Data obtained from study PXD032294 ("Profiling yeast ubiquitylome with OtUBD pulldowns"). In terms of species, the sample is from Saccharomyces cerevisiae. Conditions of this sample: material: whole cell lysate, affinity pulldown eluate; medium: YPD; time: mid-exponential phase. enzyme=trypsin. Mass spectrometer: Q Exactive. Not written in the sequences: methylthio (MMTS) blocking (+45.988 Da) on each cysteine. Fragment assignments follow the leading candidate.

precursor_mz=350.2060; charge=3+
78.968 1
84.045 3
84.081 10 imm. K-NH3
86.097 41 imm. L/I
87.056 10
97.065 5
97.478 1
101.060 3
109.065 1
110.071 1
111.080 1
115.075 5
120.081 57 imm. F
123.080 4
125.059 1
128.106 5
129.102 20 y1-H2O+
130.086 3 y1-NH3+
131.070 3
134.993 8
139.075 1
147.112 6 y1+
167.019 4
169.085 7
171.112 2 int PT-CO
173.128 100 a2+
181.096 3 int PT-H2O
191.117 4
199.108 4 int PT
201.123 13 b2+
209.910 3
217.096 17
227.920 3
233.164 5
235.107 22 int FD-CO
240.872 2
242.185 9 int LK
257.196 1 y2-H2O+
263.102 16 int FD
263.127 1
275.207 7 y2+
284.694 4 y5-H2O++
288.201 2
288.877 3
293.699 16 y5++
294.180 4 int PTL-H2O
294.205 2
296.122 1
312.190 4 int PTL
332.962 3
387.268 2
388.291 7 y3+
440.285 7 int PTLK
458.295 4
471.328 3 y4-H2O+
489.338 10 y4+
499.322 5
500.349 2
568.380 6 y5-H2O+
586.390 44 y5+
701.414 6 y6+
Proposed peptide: SLFDPTLKK
Match confidence: 99%
Calculated mass: 1047.5964 Da
Error: -0.3 ppm
Bond coverage: 7 of 8
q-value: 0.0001